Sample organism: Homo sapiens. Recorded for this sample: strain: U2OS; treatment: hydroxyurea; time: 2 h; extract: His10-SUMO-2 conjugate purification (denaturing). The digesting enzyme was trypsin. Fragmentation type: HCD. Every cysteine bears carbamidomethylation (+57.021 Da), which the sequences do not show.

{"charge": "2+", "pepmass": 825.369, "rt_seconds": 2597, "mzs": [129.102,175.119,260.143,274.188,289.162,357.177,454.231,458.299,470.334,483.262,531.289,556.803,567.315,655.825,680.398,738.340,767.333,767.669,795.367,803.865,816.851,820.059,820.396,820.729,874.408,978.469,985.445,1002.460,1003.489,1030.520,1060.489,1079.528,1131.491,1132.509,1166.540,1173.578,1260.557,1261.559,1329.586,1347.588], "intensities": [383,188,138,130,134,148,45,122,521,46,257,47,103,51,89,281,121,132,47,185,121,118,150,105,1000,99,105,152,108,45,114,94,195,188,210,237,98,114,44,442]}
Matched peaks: {"y7": 874.408, "y11": 1347.588, "y12++": 738.340, "y4": 531.289, "y1": 175.119, "y8": 1002.460, "int. LEN": 357.177, "y2": 289.162, "p-NH3++": 816.851, "y10 isotope": 1261.559, "y8-NH3": 985.445, "y10": 1260.557, "y11-H2O": 1329.586}
Potential peptides: {"[+43.0058]-MKSEEQPMDLENR": "confident"}
Calculated mass: 1648.7185 Da
Share of listed intensity explained: 45%
Observed mass: 1648.723 Da